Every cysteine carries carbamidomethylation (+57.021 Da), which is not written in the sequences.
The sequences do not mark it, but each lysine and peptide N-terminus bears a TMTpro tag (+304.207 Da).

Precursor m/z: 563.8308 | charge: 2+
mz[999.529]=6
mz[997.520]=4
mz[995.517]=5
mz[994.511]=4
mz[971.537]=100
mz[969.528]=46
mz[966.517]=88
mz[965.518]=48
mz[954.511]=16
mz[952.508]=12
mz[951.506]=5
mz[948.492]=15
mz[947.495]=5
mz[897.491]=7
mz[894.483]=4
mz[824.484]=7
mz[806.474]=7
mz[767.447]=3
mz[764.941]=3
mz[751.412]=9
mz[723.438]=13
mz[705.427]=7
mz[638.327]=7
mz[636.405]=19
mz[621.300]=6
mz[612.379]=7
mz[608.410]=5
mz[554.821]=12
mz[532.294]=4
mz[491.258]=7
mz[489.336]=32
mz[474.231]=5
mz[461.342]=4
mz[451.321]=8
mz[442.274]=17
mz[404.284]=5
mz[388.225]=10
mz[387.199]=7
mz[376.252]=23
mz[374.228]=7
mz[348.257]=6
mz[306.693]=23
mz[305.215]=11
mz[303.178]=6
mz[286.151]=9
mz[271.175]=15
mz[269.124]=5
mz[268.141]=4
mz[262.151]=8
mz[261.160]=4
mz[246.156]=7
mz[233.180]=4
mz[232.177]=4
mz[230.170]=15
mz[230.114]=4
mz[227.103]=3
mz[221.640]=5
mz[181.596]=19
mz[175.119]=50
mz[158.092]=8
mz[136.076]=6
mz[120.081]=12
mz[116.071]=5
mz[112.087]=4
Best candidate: AIFSTQR [99%]
PTMs: only the fixed ones
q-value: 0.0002
Source protein: Glycogen [starch] synthase, liver (Gys2, Q8VCB3)
Location: 431-437
Taxon: Mus musculus
Observed mass: 1125.647 Da
Residues whose order the peaks leave open: none
Peaks accounted for: 112.087 (imm. R-NH3), 120.081 (imm. F), 158.092 (y1-NH3), 175.119 (y1), 286.151 (y2-NH3), 303.178 (y2), 305.215 (tag ion), 348.257 (a1), 376.252 (b1), 387.199 (y3-NH3), 461.342 (a2), 474.231 (y4-NH3), 489.336 (b2), 491.258 (y4), 554.821 (precursor-H2O²⁺), 608.410 (a3), 621.300 (y5-NH3), 636.405 (b3), 638.327 (y5), 705.427 (b4-H2O), 723.438 (b4), 751.412 (y6), 806.474 (b5-H2O), 824.484 (b5)

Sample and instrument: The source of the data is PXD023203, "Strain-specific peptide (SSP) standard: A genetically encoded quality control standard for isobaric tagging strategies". Species: Mus musculus. Sample details: material: liver; mixed channels: liver from 8 mouse strains (129S1/SvImJ, A/J, C57BL/6J, CAST/EiJ, NOD/ShiLtJ, NZO/HlLtJ, PWK/PhJ, WSB/EiJ). Proteins were digested with trypsin. Spectra were acquired by HCD fragmentation; the instrument was Orbitrap Eclipse.